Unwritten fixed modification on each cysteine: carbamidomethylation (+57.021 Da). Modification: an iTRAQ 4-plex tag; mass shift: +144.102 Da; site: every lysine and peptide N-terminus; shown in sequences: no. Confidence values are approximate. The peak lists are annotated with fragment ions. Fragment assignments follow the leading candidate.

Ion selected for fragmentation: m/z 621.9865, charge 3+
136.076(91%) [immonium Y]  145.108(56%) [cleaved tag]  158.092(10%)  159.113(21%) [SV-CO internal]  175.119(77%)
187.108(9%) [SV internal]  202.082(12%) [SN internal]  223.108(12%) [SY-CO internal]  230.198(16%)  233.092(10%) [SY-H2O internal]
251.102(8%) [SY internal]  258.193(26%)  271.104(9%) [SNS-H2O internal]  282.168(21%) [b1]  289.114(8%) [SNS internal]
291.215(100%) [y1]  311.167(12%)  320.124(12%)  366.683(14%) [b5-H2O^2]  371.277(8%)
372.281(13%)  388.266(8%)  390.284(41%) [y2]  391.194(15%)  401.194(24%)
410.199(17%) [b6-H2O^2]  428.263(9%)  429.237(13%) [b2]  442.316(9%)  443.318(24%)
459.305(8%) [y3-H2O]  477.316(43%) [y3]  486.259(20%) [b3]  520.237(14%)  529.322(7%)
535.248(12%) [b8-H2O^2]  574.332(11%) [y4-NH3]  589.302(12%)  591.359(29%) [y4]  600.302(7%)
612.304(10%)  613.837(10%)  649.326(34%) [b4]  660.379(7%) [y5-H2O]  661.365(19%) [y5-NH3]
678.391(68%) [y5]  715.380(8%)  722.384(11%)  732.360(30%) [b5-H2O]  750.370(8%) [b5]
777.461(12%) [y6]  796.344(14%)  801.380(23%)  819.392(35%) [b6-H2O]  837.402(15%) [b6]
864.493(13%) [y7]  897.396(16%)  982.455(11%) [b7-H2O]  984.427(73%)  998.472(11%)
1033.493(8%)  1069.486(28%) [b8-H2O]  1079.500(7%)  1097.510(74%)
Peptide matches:
* HFGYTSYSVSNSVK	firm
Molecular formula: C79[13C]6H126N20[15N]2O25
Theoretical neutral mass: 1862.9406 Da
Backbone bonds with an ion: 13 of 13
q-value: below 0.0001
Protein's organism: Mus musculus
Observed mass: 1862.938 Da

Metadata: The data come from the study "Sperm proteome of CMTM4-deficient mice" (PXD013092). The sample was prepared from Mus musculus. Conditions of this sample: material: sperm; itraq mix: Cmtm4 knockout and wild type. Enzymatic digestion was performed using trypsin. Instrument = Q Exactive.